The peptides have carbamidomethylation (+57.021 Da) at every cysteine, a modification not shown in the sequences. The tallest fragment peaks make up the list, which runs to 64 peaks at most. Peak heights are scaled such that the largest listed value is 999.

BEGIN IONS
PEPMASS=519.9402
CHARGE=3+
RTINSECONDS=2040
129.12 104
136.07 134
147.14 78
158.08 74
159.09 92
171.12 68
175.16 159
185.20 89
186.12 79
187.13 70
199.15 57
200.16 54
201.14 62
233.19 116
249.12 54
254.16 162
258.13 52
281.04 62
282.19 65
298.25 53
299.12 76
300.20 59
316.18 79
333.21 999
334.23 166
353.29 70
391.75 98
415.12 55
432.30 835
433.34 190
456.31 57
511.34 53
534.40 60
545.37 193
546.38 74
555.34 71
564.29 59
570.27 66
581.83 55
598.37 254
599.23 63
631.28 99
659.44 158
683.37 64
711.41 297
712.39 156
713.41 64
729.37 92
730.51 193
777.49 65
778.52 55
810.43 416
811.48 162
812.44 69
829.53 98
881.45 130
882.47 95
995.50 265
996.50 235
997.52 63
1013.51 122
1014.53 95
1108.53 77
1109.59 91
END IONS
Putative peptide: ESDFHLVANLVGTR
How sure: almost certain, 99%
Modifications: none | Formula: C68H108N20O22 | Calculated mass: 1556.7947 Da | Explained intensity: 59% | Backbone bonds with an ion: 7 of 13 | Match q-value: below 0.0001 | Protein's organism: Nitrosopumilus maritimus | Stretches of unproven order: E1-L6, G12-T13
Ions assigned:
- y1, 175.16
- b2-H2O, 199.15
- y2-H2O, 258.13
- y3-NH3, 316.18
- y3, 333.21
- y4, 432.30
- y4 13C, 433.34
- y5, 545.37
- y5 13C, 546.38
- y6, 659.44
- b13-H2O 2+, 683.37
- b6-H2O, 711.41
- b6-H2O 13C, 712.39
- b6, 729.37
- y7, 730.51
- b7-H2O, 810.43
- b7-H2O 13C, 811.48
- y8, 829.53
- b8-H2O, 881.45
- b9-H2O, 995.50
- b9, 1013.51
- b9 13C, 1014.53
- b10-NH3, 1109.59

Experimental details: Origin (species): Nitrosopumilus maritimus SCM1. Conditions of this sample: strain: SCM1; material: whole cells; medium: trace metal clean medium with 1 mM ammonia. The digest was prepared with trypsin. Instrument used: Orbitrap Fusion. Fragment tolerance: 0.5 m/z.